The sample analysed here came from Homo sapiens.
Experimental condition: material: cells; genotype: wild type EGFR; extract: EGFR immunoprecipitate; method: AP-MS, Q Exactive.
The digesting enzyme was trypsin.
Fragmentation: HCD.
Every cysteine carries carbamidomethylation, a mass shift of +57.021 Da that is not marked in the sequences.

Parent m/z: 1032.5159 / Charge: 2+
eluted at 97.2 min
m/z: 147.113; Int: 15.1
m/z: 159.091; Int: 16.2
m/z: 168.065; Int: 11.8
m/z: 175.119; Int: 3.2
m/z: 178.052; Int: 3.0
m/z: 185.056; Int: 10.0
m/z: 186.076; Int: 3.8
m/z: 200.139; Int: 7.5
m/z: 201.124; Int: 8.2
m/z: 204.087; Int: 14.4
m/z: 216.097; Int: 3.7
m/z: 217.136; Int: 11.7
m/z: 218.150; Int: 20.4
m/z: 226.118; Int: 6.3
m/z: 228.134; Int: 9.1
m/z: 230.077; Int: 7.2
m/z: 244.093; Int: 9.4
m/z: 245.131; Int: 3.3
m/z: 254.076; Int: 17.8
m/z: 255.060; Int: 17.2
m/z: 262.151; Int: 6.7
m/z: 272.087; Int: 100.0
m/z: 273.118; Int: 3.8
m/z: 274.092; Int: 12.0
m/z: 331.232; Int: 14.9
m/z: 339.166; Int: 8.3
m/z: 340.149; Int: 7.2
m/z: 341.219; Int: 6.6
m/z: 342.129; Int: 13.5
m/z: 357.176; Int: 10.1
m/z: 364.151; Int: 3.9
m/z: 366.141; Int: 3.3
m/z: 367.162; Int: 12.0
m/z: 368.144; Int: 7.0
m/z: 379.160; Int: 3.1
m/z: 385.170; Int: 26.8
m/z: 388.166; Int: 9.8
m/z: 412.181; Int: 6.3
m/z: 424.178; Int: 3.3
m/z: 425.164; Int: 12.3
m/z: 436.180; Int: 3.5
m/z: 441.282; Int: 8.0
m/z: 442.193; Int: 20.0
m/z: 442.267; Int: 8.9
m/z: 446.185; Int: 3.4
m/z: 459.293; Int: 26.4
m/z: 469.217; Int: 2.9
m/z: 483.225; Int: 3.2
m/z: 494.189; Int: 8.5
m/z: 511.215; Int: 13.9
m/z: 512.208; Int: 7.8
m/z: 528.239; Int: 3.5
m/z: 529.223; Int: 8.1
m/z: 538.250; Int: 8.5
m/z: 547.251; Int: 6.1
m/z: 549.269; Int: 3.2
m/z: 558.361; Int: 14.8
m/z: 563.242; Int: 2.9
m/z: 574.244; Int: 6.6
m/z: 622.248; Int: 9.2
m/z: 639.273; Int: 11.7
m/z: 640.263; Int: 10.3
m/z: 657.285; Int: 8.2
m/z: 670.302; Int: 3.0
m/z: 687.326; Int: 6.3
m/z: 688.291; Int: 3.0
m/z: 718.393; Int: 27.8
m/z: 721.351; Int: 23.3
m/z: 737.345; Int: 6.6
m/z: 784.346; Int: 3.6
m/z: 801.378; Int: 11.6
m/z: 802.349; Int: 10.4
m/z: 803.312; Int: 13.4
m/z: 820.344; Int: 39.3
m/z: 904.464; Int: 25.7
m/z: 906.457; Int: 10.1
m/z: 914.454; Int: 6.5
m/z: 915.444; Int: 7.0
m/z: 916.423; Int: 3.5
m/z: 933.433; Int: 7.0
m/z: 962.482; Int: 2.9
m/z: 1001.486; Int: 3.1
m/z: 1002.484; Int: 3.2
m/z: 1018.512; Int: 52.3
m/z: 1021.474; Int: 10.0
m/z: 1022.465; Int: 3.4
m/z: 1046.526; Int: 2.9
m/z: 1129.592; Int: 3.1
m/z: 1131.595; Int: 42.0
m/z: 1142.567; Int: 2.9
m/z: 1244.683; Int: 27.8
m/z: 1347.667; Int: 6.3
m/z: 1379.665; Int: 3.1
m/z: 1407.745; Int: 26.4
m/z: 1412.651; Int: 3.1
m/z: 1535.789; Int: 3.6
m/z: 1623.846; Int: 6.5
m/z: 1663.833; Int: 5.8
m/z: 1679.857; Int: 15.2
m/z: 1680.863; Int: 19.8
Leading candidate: [+42.0106]-DNIGSQYLLNWCVQIAK, probability 0.99
Modifications: acetylation on the N-terminus
Calculated mass: 2063.0146 Da
Intensity explained: 70%
Backbone bonds with an ion: 15 of 16
Taxon: Homo sapiens
Neutral mass: 2063.017 Da
Order not shown by the fragments: D1-N2
Interpreted peaks: 147.113 is y1, 218.150 is y2, 331.232 is y3, 459.293 is y4, 558.361 is y5, 718.393 is y6, 904.464 is y7, 1018.512 is y8, 1131.595 is y9, 1244.683 is y10, 1407.745 is y11, 1535.789 is y12, 1679.857 is y14, 272.087 is b2, 385.170 is b3, 442.193 is b4, 529.223 is b5, 657.285 is b6, 820.344 is b7, 933.433 is b8, 1046.526 is b9, 200.139 is y2-18, 201.124 is y2-17, 441.282 is y4-18, 442.267 is y4-17, 1001.486 is y8-17, 254.076 is b2-18, 255.060 is b2-17, 367.162 is b3-18, 368.144 is b3-17, 424.178 is b4-18, 425.164 is b4-17, 511.215 is b5-18, 639.273 is b6-18, 640.263 is b6-17, 803.312 is b7-17, 244.093 is a2, 357.176 is a3, 216.097 is int. SQ, 228.134 is int. NI, 273.118 is int. GSQ, 341.219 is int. LLN, 379.160 is int. SQY, 388.166 is int. CVQ, 436.180 is int. GSQY, 446.185 is int. WCV, 574.244 is int. LNWC, 159.091 is imm W, 1002.484 is y8-17 isotope, 1680.863 is y14 isotope